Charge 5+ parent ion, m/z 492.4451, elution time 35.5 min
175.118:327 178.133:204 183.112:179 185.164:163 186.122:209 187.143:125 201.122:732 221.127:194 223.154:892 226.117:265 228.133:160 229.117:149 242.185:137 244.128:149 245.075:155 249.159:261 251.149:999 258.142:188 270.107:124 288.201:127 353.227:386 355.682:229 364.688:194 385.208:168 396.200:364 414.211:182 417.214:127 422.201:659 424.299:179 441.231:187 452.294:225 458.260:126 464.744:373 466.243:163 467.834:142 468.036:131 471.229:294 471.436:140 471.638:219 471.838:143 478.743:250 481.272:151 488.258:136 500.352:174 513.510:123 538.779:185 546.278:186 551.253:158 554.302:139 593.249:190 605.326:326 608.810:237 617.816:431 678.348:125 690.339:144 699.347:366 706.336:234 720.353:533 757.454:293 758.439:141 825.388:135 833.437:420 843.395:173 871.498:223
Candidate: HLYGKEDIYGTDKIDFM(cam)VEK (very low); alternatively HLYGKEDIYGTDKID(cam)FMVEK (very low); alternatively HLYGKEDIYGTD(cam)KIDFMVEK (very low)
These differ only in where the modification sits.
Interpreted peaks for the leading candidate: y(5)++ 355.682; b(2)+ 251.149; b(3)+ 414.211; b(4)+ 471.229; b(6)++ 364.688; b(7)+ 843.395; b(7)++ 422.201; b(8)++ 478.743; y(2)-H2O+ 258.142; b(3)-H2O+ 396.200; a(2)+ 223.154; internal-TDKI 458.260

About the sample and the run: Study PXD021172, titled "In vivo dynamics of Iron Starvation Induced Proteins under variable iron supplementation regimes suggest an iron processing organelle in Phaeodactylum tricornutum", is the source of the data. organism=Phaeodactylum tricornutum. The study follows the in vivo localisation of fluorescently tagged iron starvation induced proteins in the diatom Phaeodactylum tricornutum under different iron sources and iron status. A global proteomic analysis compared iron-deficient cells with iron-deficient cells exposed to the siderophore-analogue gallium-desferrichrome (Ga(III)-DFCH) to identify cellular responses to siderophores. Conditions of this sample: material: cells. The protein sample was treated with trypsin for digestion. Data acquired on Q Exactive Plus.